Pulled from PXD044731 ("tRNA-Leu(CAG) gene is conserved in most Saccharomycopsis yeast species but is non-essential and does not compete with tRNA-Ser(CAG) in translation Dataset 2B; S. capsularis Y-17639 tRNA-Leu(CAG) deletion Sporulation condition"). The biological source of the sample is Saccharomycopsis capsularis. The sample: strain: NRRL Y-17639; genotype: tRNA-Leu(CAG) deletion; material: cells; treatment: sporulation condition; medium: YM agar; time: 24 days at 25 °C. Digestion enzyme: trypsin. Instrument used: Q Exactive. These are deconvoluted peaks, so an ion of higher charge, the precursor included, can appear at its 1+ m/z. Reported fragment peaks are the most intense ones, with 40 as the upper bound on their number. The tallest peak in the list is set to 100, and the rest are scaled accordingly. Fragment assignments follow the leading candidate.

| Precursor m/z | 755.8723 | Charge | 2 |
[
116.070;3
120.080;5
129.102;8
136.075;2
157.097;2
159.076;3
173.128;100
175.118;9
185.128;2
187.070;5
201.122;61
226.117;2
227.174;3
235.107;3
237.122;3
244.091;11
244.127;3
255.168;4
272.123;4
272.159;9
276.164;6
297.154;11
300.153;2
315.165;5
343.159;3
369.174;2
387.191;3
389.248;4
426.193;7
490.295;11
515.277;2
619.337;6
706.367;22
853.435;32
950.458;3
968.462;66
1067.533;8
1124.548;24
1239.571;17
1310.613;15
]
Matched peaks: 175.118 is y1 +R | 276.164 is y2 +T | 389.248 is y3 +L | 490.295 is y4 +T | 619.337 is y5 +E | 706.367 is y6 +S | 853.435 is y7 +F | 968.462 is y8 +D | 1067.533 is y9 +V | 1124.548 is y10 +G | 1239.571 is y11 +D | 1310.613 is y12 +A | 201.122 is b2 +SL | 272.159 is b3 +A | 950.458 is y8-18 | 369.174 is b4-18 | 426.193 is b5-18 | 173.128 is a2 | 129.102 is int. GV-28 | 157.097 is int. GV | 159.076 is int. AD-28 | 185.128 is int. LA | 187.070 is int. AD | 235.107 is int. FS | 244.091 is int. ADG | 272.123 is int. DGV | 300.153 is int. LAD | 343.159 is int. ADGV | 120.080 is imm F
What it could be: {"SLADGVDFSETLTR": "very high"}
Modifications: none | Cleavages seen: 12 of 13 | From protein: Endoplasmic reticulum chaperone BIP (DASC09_044940, A0AAV5QRU0) | Residues: 325-338 | Peptide ends: one end was not made by the enzyme | Residues whose order the peaks leave open: S1-L2